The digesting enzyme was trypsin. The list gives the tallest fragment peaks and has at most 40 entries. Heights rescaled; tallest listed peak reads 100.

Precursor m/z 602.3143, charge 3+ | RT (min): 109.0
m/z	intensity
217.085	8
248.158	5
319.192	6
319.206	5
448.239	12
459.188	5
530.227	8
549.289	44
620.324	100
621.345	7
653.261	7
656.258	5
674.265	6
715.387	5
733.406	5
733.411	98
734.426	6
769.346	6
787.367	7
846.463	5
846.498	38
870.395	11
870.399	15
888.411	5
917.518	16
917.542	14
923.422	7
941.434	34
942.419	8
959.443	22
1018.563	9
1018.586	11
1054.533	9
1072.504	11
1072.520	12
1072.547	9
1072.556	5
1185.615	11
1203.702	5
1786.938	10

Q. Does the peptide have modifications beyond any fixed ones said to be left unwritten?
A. Nope.

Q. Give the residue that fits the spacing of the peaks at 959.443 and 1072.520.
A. Peak-to-peak difference 113.077; matches leucine or isoleucine (L/I), residue mass 113.084.

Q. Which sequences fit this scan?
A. SENQAGSLTALLATEATK, 0.99

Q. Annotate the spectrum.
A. 248.158 is y2, 319.192 is y3, 448.239 is y4, 549.289 is y5, 620.324 is y6, 733.411 is y7, 846.498 is y8, 917.542 is y9, 1018.586 is y10, 217.085 is b2, 459.188 is b4, 530.227 is b5, 674.265 is b7, 787.367 is b8, 888.411 is b9, 959.443 is b10, 1072.520 is b11, 1185.615 is b12, 715.387 is y7-18, 656.258 is b7-18, 769.346 is b8-18, 870.395 is b9-18, 941.434 is b10-18, 942.419 is b10-17, 1054.533 is b11-18

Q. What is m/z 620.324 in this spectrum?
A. Identity of m/z 620.324: y6 - the last 6 residues (ATEATK), charge 1+.

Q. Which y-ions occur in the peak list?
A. y2, y3, y4, y5, y6, y7, y8, y9 and y10.

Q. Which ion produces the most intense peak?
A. The signal at m/z 620.324 is annotated y6: the last 6 residues (ATEATK), charge 1+.